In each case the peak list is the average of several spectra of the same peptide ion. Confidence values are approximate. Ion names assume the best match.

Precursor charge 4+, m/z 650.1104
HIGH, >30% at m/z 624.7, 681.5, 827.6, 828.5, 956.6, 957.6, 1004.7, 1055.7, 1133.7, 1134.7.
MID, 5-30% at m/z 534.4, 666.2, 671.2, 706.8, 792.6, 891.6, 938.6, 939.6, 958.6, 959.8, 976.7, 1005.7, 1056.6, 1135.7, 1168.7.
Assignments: 827.6 is y7; 956.6 is y8 +E; 1055.7 is y9 +V; 792.6 is b7; 891.6 is b8 +V; 1004.7 is b9 +I; 1133.7 is b10 +E; 938.6 is y8-H2O; 671.2 is b12-H2O^2+; 976.7 is a9; 706.8 is b13-H2O^2+ or b13-NH3^2+; 828.5 is y7 isotope; 939.6 is y8-H2O isotope; 957.6 is y8 isotope; 1005.7 is b9 isotope; 1056.6 is y9 isotope; 1134.7 is b10 isotope
Leading candidate: RAIVNTHVIEPQALVEFFGTLSR
Estimated confidence: fairly high, 90%
Chemical formula: C118H189N33O33
Calculated monoisotopic mass: 2596.4126 Da
Share of listed intensity explained: 79%
Cleavages seen: 7 of 22

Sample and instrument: Sampled organism(s): Zea mays. Method used for fragmentation: HCD. Fragment m/z values are accurate only to about 0.5.